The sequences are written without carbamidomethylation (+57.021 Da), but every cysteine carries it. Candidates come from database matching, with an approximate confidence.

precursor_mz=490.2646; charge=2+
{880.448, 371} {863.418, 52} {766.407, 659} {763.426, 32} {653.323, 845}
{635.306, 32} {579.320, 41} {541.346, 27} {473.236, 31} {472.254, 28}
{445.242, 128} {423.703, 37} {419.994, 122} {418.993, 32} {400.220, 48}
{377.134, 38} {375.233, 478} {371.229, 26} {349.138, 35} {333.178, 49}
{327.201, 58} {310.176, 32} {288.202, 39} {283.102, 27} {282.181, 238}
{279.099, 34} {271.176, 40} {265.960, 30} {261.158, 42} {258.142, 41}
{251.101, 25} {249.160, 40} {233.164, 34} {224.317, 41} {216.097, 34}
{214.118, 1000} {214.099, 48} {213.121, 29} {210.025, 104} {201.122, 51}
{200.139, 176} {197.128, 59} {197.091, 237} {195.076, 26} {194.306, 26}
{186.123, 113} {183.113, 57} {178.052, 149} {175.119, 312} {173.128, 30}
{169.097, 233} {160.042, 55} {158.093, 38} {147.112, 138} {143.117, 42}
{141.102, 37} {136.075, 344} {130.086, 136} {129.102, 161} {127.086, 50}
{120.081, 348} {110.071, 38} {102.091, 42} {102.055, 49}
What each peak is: [(136.075, "Y immonium"), (158.093, "y1-NH3"), (173.128, "internal SI-CO"), (175.119, "y1"), (183.113, "internal SI-H2O"), (186.123, "a2"), (197.091, "b2-NH3"), (201.122, "internal SI"), (214.118, "b2"), (251.101, "internal YD-CO"), (271.176, "y2-NH3"), (279.099, "internal YD"), (288.202, "y2"), (310.176, "b3-NH3"), (327.201, "b3"), (375.233, "y3"), (472.254, "b4-H2O"), (473.236, "b4-NH3"), (653.323, "y5"), (766.407, "y6"), (863.418, "y7-NH3"), (880.448, "y7")]
Assignment: VNIYDSIR [near certain]
Calculated mass: 978.5134 Da | Error: +1.2 ppm | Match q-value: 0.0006 | From protein: Midasin (mdn1, Q869L3) | Neutral mass: 978.515 Da

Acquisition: The study's record names Dictyostelium discoideum and Salmonella enterica subsp. enterica serovar Typhimurium str. 14028S. Sample details: fraction: gel slice 1. The digesting enzyme was trypsin. Spectra from Q Exactive, fragmentation method HCD.